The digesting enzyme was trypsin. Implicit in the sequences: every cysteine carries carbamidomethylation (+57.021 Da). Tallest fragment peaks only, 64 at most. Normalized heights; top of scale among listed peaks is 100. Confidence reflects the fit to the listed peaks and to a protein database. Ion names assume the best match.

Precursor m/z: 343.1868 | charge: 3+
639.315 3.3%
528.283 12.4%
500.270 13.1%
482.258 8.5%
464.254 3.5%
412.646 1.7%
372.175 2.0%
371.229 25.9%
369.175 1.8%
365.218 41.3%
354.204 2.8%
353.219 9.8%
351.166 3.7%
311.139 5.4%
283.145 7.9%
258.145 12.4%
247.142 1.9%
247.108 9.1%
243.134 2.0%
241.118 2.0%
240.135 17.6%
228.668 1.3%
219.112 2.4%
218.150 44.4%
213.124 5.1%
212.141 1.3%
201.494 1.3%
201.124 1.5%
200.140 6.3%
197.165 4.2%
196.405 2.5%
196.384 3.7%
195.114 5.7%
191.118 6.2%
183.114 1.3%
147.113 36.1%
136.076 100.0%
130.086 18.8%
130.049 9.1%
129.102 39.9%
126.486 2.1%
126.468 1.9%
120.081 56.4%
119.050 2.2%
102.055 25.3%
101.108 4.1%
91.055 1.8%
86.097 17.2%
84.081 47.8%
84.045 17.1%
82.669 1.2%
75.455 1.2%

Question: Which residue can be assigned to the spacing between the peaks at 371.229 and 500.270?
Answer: A difference of 129.041 is observed; it matches glutamate (E), residue mass 129.043.

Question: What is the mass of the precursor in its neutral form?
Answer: M = (m/z − 1.00728) × 3 = 1026.539 Da.

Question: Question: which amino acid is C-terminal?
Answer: Lysine, symbol K.

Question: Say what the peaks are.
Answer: 147.113 = y1 +K | 218.150 = y2 +A | 365.218 = y3 +F | 183.114 = y3^2 | 528.283 = y4 +Y | 258.145 = b2 +KE | 371.229 = b3 +L | 500.270 = b4 +E | 129.102 = y1-H2O | 130.086 = y1-NH3 | 200.140 = y2-H2O | 201.124 = y2-NH3 | 639.315 = y5-H2O | 240.135 = b2-H2O | 241.118 = b2-NH3 | 353.219 = b3-H2O | 354.204 = b3-NH3 | 482.258 = b4-H2O | 101.108 = a1 | 191.118 = internal FA-CO | 219.112 = internal FA | 243.134 = internal EL | 283.145 = internal YF-CO | 311.139 = internal YF | 372.175 = internal ELE | 84.045 = E-H2O immonium | 84.081 = K-NH3 immonium | 86.097 = L/I immonium | 102.055 = E immonium | 120.081 = F immonium | 136.076 = Y immonium

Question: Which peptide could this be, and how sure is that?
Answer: KELEYFAK
Certainty: 0.99
Other possibilities: -

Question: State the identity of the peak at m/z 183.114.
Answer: The ion y3^2 gives the peak at m/z 183.114; it corresponds to the last 3 residues (FAK), charge 2+.